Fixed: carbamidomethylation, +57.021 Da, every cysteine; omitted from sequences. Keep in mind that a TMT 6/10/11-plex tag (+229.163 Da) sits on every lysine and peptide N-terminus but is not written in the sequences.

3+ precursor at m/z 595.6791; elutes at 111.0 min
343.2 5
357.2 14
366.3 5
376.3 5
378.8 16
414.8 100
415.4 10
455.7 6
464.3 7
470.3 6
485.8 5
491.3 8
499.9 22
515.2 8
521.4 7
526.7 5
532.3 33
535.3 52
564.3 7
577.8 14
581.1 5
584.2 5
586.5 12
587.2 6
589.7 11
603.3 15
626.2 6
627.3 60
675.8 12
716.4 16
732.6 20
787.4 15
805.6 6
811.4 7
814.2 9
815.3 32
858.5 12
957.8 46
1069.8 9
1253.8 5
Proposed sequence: TRPEDVAALAPLFR (confidence 99%)
Modified residues: only the fixed ones | Molecular formula: C78[13C]4H134N21[15N]O22 | Calculated monoisotopic mass: 1784.0148 Da | Precursor mass error: +0.4 ppm | Bond coverage: 10 of 13 | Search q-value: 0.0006 | From protein: Peptidase M16C associated domain-containing protein (PAPYR_8697, A0ABQ8UEQ7) | Neutral mass: 1784.015 Da
Marked peaks: {"b4^2+": 357.2, "b5^2+": 414.8, "b6^2+": 464.3, "y13^3+": 485.8, "b7^2+": 499.9, "y4-17": 515.2, "y4": 532.3, "b8^2+": 535.3, "precursor-18^3+": 589.7, "y5": 603.3, "b10^2+": 627.3, "b11^2+": 675.8, "y6": 716.4, "b12^2+": 732.6, "y7": 787.4, "b5-17": 811.4, "y8": 858.5, "b10": 1253.8}

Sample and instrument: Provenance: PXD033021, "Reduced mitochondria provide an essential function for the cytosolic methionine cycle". Organism(s): Paratrimastix pyriformis. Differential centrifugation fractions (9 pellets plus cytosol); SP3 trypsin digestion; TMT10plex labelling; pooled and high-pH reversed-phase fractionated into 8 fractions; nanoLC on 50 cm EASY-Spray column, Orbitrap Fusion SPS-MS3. Conditions of this sample: material: cells; tmt channels: differential centrifugation subcellular fractions (LOPIT). Digestion enzyme: trypsin. Precursors were fragmented using CID; instrument: Orbitrap Fusion. Fragment m/z values are accurate only to about 0.5.